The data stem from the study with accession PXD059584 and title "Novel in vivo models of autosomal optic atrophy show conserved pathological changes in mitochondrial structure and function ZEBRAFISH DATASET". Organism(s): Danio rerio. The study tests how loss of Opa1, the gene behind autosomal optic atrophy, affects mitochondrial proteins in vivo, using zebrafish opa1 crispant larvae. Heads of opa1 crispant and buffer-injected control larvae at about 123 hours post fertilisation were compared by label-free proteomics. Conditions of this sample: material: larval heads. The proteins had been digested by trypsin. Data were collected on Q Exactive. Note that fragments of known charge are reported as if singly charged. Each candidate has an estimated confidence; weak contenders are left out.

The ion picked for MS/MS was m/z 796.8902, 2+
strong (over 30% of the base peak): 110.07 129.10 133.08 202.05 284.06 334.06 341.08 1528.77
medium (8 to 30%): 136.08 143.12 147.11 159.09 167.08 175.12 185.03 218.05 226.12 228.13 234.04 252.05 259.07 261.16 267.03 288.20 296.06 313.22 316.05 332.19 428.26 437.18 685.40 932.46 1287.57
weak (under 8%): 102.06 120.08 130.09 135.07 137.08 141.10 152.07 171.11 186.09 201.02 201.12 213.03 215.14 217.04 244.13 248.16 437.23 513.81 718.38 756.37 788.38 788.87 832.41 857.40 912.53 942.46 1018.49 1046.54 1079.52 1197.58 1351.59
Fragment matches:
102.06 → imm. E
129.10 → y1-H2O
130.09 → y1-NH3
147.11 → y1
159.09 → imm. W
244.13 → y2-NH3
261.16 → y2
332.19 → y3
428.26 → b4
718.38 → y7
788.38 → parent-NH3++
832.41 → y8
857.40 → b7-H2O
1018.49 → y9
1197.58 → b11-CH4SO
1351.59 → y12
Sequences that fit:
  KLGEM[+15.9949]WNGLTDANK - 90%
Precursor mass error: -0.4 ppm
Explained intensity: 21%
Source protein: High mobility group box 3a (hmgb3a, F1QGP8)
Residues: 125-138
Protein's organism: Danio rerio
Precursor neutral mass: 1591.766 Da
Order not shown by the fragments: K1-L2, G3-E4, G8-D11